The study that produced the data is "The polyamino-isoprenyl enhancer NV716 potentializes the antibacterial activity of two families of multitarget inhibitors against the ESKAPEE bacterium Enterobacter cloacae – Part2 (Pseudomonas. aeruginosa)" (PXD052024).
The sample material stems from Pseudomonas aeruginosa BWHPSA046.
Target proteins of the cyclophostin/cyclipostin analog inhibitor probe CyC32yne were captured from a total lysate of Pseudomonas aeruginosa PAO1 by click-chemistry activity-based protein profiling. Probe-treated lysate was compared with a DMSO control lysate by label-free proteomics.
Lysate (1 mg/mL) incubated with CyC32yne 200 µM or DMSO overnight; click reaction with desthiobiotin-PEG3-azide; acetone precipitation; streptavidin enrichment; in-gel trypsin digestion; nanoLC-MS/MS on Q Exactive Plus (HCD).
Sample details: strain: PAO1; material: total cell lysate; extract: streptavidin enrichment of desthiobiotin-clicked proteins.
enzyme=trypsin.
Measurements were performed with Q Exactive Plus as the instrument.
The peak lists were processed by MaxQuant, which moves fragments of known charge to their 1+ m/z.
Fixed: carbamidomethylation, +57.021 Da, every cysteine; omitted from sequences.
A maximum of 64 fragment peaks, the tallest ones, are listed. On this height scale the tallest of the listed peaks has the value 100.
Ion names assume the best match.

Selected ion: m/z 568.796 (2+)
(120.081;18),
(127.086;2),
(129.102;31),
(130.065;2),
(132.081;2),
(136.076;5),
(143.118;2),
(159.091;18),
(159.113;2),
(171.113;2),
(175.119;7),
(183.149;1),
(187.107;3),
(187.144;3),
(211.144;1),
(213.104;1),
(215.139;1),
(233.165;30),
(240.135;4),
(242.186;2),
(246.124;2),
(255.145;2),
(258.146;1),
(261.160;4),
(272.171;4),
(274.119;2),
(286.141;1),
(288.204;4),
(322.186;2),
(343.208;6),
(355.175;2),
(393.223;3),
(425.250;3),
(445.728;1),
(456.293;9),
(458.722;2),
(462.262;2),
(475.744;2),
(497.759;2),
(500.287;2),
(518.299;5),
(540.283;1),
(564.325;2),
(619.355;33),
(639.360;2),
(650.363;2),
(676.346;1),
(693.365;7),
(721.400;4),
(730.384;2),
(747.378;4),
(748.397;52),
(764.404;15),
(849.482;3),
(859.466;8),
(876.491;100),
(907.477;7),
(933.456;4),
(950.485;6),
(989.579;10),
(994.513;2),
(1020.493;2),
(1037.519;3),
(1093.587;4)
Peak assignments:
120.081: imm F
159.091: imm W
159.113: a2
175.119: y1
187.107: b2
322.186: y2
355.175: b3-H2O
393.223: y3
475.744: y7 2+
564.325: y4
676.346: y5-NH3
693.365: y5
747.378: y6-NH3
764.404: y6
933.456: y7-NH3
950.485: y7
1020.493: y8-NH3
1037.519: y8
Candidate sequences:
1) VSWAEK[Carbamyl]AFR [90%]
Mods: carbamylation on K6
Formula: C52H77N15O14
Theoretical neutral mass: 1135.5774 Da
Bonds covered: 8 of 8
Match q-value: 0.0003
Protein: Arginine N-succinyltransferase subunit beta (aruG, P80358)
Position in protein: 39-47
Taxon: Pseudomonas aeruginosa
Residues whose order the peaks leave open: none